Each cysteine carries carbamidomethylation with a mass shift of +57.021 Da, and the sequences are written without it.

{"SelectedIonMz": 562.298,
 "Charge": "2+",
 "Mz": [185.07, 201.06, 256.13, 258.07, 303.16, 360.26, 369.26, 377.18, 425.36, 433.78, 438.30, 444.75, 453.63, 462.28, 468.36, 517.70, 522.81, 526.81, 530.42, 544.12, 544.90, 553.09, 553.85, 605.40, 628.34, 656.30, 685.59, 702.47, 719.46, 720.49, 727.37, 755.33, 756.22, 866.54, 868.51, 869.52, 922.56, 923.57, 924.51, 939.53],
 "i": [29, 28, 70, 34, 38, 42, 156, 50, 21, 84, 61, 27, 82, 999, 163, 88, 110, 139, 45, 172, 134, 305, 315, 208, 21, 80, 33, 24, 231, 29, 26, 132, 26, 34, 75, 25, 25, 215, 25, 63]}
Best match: AEGFNHVIAR[+10.0083]
Assignment confidence: 99%
Formula: C43[13C]6H76N12[15N]4O14; Calculated mass: 1122.5810 Da; Share of listed intensity explained: 76%; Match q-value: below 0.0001; Source protein: Aminotransferase, class V (NWMN_1616, A0A0H3K8Z8); Position in protein: 261-270; Organism: Staphylococcus aureus; Precursor neutral mass: 1122.581 Da; Order not fixed by the main ion series: none
Matched peaks: 185.07 -> y1, 256.13 -> y2, 369.26 -> y3, 468.36 -> y4, 605.40 -> y5, 303.16 -> y5++, 719.46 -> y6, 360.26 -> y6++, 866.54 -> y7, 433.78 -> y7++, 923.57 -> y8, 462.28 -> y8++, 526.81 -> y9++, 201.06 -> b2, 258.07 -> b3, 656.30 -> b6, 755.33 -> b7, 868.51 -> b8, 939.53 -> b9, 702.47 -> y6-NH3, 922.56 -> b9-NH3, 377.18 -> a4, 628.34 -> a6, 727.37 -> a7, 553.09 -> prec-H2O++, 720.49 -> y6 isotope, 756.22 -> b7 isotope, 869.52 -> b8 isotope, 924.51 -> y8 isotope

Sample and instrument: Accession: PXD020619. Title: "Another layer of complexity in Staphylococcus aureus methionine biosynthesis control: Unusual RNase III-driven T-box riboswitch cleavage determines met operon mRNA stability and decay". Sample species: Staphylococcus aureus subsp. aureus str. Newman. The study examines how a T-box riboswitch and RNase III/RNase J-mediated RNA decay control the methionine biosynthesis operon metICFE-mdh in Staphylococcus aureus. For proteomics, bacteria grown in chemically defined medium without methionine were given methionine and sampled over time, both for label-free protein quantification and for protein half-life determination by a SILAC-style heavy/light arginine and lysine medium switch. Experimental condition: strain: Newman; material: cells; medium: chemically defined medium without methionine; treatment: methionine addition after methionine deprivation; dose: 10 mM methionine. The peptides result from digestion with trypsin. Low-resolution MS/MS; allow 0.5 m/z on fragment masses.